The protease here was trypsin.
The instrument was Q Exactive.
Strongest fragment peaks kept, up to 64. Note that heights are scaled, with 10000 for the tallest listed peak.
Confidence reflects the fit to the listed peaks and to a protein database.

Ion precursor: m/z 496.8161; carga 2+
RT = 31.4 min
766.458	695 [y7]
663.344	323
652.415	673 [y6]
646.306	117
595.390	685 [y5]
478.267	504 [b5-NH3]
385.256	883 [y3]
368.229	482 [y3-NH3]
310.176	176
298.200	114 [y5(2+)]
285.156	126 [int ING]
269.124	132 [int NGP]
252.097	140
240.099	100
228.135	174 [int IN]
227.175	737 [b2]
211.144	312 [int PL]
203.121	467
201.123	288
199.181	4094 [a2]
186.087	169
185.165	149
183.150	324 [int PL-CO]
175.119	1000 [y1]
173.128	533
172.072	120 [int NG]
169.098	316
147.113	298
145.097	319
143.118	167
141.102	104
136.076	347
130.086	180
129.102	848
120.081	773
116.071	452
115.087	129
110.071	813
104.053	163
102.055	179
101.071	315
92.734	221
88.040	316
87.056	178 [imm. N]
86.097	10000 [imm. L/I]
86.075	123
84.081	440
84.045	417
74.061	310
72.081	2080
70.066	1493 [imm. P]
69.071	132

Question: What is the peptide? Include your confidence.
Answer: LINGPLPLR - highly likely

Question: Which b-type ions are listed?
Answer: b2.

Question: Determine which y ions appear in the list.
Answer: y1, y3, y5, y6 and y7.

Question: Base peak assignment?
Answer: m/z 86.097 represents imm. L/I, namely the immonium ion of leucine or isoleucine.